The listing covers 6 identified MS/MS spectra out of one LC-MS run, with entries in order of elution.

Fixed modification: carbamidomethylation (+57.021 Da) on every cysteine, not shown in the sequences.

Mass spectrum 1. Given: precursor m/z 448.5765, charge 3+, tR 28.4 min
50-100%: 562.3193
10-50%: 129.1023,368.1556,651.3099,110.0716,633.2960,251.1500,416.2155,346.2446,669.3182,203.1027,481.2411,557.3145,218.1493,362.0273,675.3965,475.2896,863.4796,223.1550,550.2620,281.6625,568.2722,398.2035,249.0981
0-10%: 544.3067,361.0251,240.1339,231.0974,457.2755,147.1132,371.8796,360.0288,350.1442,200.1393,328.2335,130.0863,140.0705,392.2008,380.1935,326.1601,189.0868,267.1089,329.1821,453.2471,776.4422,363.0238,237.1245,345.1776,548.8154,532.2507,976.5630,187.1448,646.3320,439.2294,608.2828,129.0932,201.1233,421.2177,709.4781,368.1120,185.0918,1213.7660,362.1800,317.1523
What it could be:
#1 TEHLSTLSEKAK 99%
Precursor error: -1.2 ppm; Protein match: Apolipoprotein A-I (APOA1, P02647); Taxon: Homo sapiens; Observed mass: 1342.708 Da
Labelled peaks: 110.0716 -> imm. H | 129.1023 -> y1-H2O | 130.0863 -> y1-NH3 | 147.1132 -> y1 | 189.0868 -> int(ST) | 200.1393 -> y2-H2O | 201.1233 -> y2-NH3 | 203.1027 -> a2 | 218.1493 -> y2 | 223.1550 -> int(HL-CO) | 231.0974 -> b2 | 249.0981 -> int(EH-H2O) | 251.1500 -> int(HL) | 267.1089 -> int(EH) | 281.6625 -> y5^2 | 326.1601 -> b6-H2O^2 | 328.2335 -> y3-H2O | 329.1821 -> int(EKA) | 345.1776 -> int(SEK) | 346.2446 -> y3 | 350.1442 -> b3-H2O | 362.1800 -> int(EHL-H2O) | 368.1556 -> b3 | 371.8796 -> y10^3 | 380.1935 -> int(EHL) | 416.2155 -> int(SEKA) | 439.2294 -> int(HLST) | 453.2471 -> a4 | 457.2755 -> y4-H2O | 475.2896 -> y4 | 481.2411 -> b4 | 544.3067 -> y5-H2O | 550.2620 -> b5-H2O | 557.3145 -> y10^2 | 562.3193 -> y5 | 568.2722 -> b5 | 651.3099 -> b6-H2O | 669.3182 -> b6 | 675.3965 -> y6 | 776.4422 -> y7 | 863.4796 -> y8 | 976.5630 -> y9

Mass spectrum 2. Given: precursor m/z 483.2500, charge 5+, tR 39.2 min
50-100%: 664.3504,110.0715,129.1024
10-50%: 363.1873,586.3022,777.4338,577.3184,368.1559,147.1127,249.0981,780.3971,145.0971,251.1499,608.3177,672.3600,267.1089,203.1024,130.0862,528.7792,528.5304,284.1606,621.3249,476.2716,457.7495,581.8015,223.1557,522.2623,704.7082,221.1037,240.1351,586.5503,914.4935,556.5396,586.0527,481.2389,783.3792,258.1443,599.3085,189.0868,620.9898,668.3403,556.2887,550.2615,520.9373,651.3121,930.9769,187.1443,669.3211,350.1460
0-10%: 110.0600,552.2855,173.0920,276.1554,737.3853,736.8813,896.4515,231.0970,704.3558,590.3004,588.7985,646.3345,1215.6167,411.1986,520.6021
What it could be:
#1 [+43.0058]-GGARLAEYHAKATEHLSTLSEK 99%
Precursor error: -2.4 ppm; Protein match: Apolipoprotein A-I (APOA1, P02647); Taxon: Homo sapiens; Observed mass: 2411.214 Da
Labelled peaks: 110.0715 -> imm. H | 129.1024 -> y1-H2O | 130.0862 -> y1-NH3 | 147.1127 -> y1 | 173.0920 -> y3-H2O^2 | 189.0868 -> int(ST) | 203.1024 -> int(TE-CO) | 223.1557 -> int(HL-CO) | 231.0970 -> int(TE) | 249.0981 -> int(EH-H2O) | 251.1499 -> int(HL) | 258.1443 -> y2-H2O | 267.1089 -> int(EH) | 276.1554 -> y2 | 350.1460 -> int(TEH-H2O) | 363.1873 -> y3 | 368.1559 -> int(TEH) | 457.7495 -> y8^2 | 476.2716 -> y4 | 481.2389 -> int(TEHL) | 552.2855 -> b6-NH3 | 577.3184 -> y5 | 590.3004 -> b11-H2O^2 | 599.3085 -> b11^2 | 608.3177 -> y11^2 | 664.3504 -> y6 | 672.3600 -> y12^2 | 777.4338 -> y7 | 914.4935 -> y8 | 1215.6167 -> y11

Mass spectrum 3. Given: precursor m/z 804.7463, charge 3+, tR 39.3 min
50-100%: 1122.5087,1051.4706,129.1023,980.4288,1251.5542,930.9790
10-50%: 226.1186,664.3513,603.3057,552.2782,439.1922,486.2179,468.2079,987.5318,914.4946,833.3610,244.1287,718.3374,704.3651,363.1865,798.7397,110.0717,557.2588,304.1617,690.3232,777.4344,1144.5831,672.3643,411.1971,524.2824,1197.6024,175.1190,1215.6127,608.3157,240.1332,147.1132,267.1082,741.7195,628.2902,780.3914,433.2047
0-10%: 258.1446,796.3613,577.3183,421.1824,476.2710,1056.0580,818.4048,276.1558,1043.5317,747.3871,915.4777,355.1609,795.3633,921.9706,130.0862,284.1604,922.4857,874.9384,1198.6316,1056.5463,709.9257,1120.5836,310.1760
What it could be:
#1 [+43.0058]-GGARLAEYHAKATEHLSTLSEK 99%
Precursor error: -0.9 ppm; Protein match: Apolipoprotein A-I (APOA1, P02647); Taxon: Homo sapiens; Observed mass: 2411.217 Da
Labelled peaks: 110.0717 -> imm. H | 129.1023 -> y1-H2O | 130.0862 -> y1-NH3 | 147.1132 -> y1 | 258.1446 -> y2-H2O | 276.1558 -> y2 | 363.1865 -> y3 | 439.1922 -> int(ATEH) | 476.2710 -> y4 | 552.2782 -> b6-NH3 | 577.3183 -> y5 | 608.3157 -> y11^2 | 664.3513 -> y6 | 672.3643 -> y12^2 | 777.4344 -> y7 | 798.7397 -> prec-H2O^3 | 818.4048 -> b15^2 | 874.9384 -> b16^2 | 914.4946 -> y8 | 1043.5317 -> y9 | 1144.5831 -> y10 | 1197.6024 -> b11 | 1215.6127 -> y11

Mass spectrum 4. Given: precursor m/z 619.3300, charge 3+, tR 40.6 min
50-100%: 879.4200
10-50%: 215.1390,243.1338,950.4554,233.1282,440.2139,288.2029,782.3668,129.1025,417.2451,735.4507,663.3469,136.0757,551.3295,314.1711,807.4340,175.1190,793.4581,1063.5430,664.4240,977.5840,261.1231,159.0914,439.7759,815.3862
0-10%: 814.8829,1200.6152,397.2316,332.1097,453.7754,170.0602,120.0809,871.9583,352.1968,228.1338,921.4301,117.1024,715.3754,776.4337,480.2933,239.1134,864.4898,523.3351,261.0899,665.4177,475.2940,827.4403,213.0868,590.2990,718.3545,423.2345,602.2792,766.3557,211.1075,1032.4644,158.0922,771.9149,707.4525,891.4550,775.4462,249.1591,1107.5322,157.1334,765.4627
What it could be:
#1 VDALRTHLAPYSDELR 90%
Precursor error: +5.0 ppm; Protein match: Apolipoprotein A-I (APOA1, P02647); Taxon: Homo sapiens; Observed mass: 1854.968 Da
Labelled peaks: 136.0757 -> imm. Y | 158.0922 -> y1-NH3 | 175.1190 -> y1 | 288.2029 -> y2 | 332.1097 -> int(SDE) | 352.1968 -> int(THL) | 417.2451 -> y3 | 423.2345 -> int(THLA) | 440.2139 -> y7^2 | 602.2792 -> y5-NH3 | 782.3668 -> y6 | 879.4200 -> y7 | 950.4554 -> y8 | 1063.5430 -> y9

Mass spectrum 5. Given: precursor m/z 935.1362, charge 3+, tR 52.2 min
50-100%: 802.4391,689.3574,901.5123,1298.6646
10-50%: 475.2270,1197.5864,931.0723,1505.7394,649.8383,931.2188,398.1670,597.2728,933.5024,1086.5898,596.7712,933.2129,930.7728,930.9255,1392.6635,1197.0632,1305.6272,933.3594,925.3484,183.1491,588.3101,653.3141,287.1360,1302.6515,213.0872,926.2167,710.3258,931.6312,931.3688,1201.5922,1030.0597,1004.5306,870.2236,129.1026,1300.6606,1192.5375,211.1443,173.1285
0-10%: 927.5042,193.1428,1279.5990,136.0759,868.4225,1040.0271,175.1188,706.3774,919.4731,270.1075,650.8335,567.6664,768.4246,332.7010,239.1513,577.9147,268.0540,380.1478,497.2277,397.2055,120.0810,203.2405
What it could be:
#1 RAAASSSPERSYELPDGQVITIGNER 90%
Precursor error: -1.0 ppm; Protein match: Beta-actin-like protein 2 (ACTBL2, Q562R1); Taxon: Homo sapiens; Observed mass: 2802.387 Da
Labelled peaks: 136.0759 -> imm. Y | 175.1188 -> y1 | 183.1491 -> int(LP-CO) | 211.1443 -> int(LP) | 213.0872 -> int(PD) | 270.1075 -> int(PDG) | 287.1360 -> y2-NH3 | 380.1478 -> int(SYE) | 398.1670 -> int(PDGQ) | 475.2270 -> y4 | 588.3101 -> y5 | 649.8383 -> y12^2 | 689.3574 -> y6 | 706.3774 -> y13^2 | 802.4391 -> y7 | 901.5123 -> y8 | 1086.5898 -> y10 | 1298.6646 -> y12 | 1392.6635 -> b13 | 1505.7394 -> b14

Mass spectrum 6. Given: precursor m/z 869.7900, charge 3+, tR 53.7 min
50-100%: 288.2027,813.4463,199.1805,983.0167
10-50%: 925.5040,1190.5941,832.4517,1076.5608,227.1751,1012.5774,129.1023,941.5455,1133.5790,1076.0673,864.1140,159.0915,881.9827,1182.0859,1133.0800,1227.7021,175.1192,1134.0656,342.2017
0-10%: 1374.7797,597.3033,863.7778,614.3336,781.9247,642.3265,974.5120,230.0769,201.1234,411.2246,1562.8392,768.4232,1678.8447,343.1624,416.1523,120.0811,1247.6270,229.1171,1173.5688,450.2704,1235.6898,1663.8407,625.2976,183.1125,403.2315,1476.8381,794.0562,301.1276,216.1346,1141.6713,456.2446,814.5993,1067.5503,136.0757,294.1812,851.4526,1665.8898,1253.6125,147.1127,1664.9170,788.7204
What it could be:
#1 LLDNWDSVTSTFSKLREQLGPVT via the M+1 peak 90%
Protein match: Apolipoprotein A-I (APOA1, P02647); Taxon: Homo sapiens; Observed mass: 2606.348 Da (M+1 peak)
Labelled peaks: 120.0811 -> imm. F | 159.0915 -> imm. W | 199.1805 -> a2 | 201.1234 -> y2-H2O | 216.1346 -> int(SK) | 227.1751 -> b2 | 229.1171 -> int(LD) | 230.0769 -> int(DN) | 301.1276 -> int(NW) | 342.2017 -> b3 | 343.1624 -> int(LDN) | 456.2446 -> b4 | 625.2976 -> b5-NH3 | 642.3265 -> b5 | 781.9247 -> y14^2 | 832.4517 -> y15^2 | 863.7778 -> prec-NH3^3 | 864.1140 -> prec-NH3^3 M+1 | 881.9827 -> y16^2 | 925.5040 -> y17^2 | 974.5120 -> y18-NH3^2 | 983.0167 -> y18^2 | 1012.5774 -> y9 | 1067.5503 -> y19-NH3^2 | 1076.0673 -> y19^2 | 1076.5608 -> y19^2 M+1 | 1133.0800 -> y20^2 | 1133.5790 -> y20^2 M+1 | 1182.0859 -> y21-NH3^2 | 1190.5941 -> y21^2 | 1227.7021 -> y11 | 1374.7797 -> y12 | 1562.8392 -> y14

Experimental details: Sample origin: Homo sapiens. The experiment used HCD for fragmentation.